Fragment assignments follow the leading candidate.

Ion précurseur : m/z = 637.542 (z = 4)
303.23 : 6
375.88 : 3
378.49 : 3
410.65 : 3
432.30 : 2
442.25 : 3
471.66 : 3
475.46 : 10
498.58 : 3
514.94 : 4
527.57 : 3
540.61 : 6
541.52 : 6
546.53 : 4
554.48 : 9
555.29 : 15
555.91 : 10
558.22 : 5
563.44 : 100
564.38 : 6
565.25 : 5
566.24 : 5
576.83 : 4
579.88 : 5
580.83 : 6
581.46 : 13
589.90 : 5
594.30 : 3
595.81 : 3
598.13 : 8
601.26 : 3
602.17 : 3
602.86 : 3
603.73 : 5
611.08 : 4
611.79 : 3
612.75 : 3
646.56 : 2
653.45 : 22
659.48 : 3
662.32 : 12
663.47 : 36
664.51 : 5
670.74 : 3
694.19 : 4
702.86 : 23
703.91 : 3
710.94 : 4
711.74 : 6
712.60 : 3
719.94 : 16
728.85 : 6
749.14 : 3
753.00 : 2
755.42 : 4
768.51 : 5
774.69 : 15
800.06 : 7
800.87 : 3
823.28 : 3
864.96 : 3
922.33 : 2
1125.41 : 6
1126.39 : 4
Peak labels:
- 303.23: y2
- 432.30: y3
- 755.42: y6
- 1125.41: y10
- 563.44: y10^2
- 663.47: y12^2
- 719.94: y13^2
- 774.69: y20^3
- 558.22: b5
- 475.46: b8^2
- 662.32: b11^2
- 653.45: b11-18^2
- 702.86: b12-18^2
- 555.29: b9^2 or b15^3
- 1126.39: y10 isotope
Assignment: LLHGHM[+15.9949]DEC[+57.0215]LTVPSGEHGEEQR (prob. 99%)
Modifications: oxidation on M6 and carbamidomethylation on C9
Elemental formula: C104H163N33O38S2
Intensity explained: 56%
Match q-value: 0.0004
Protein: Ryanodine receptor 2 (Ryr2, E9Q401)
Position in protein: 236-257
Species: Mus musculus
Residues whose order the peaks leave open: H3-H5, M6-E8, P13-E16, H17-E19, Q21-R22

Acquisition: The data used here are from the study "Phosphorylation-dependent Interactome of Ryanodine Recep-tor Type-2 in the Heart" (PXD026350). The sample was taken from Mus musculus. The sample: material: heart ventricle lysate. The peptides result from digestion with trypsin. Instrument: LTQ Orbitrap Discovery; fragmentation: CID. Fragment tolerance: 0.5 m/z.